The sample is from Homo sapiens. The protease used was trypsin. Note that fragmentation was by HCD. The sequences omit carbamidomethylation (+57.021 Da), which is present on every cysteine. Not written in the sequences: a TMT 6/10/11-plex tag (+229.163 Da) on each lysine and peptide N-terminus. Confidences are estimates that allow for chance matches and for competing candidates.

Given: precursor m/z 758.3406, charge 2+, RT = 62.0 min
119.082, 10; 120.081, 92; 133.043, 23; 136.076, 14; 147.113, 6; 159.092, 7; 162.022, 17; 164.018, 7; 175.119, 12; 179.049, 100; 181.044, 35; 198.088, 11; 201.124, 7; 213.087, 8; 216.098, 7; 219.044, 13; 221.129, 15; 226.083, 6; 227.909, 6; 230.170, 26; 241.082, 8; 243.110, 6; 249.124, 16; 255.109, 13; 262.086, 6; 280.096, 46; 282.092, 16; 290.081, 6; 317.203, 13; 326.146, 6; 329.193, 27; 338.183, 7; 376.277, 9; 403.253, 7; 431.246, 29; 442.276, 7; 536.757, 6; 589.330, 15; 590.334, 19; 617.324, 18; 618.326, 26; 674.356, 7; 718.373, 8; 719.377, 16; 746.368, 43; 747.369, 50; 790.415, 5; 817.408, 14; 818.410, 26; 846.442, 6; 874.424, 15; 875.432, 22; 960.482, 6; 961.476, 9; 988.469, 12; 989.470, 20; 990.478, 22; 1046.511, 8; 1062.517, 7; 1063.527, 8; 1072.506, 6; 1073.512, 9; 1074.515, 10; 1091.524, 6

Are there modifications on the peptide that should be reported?
The answer is no.

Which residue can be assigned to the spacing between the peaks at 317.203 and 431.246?
The interval measures 114.043 and matches asparagine (N), residue mass 114.043.

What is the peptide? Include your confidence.
SNWEAGNTFTC (prob. 99%)

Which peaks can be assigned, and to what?
ion	m/z
Imm-F	120.081
Imm-C(cam)	133.043
Imm-W	159.092
y1	179.049
intact tag	230.170
internal AGN	243.110
y2-H2O	262.086
y2	280.096
b1	317.203
a2	403.253
b2	431.246
a3	589.330
b3	617.324
a4	718.373
b4	746.368
b5	817.408
b6	874.424
b7	988.469

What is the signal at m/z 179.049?
For m/z 179.049, the assignment is y1: the last residue (C), charge 1+.

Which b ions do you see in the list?
b1, b2, b3, b4, b5, b6 and b7.

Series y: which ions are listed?
y1 and y2.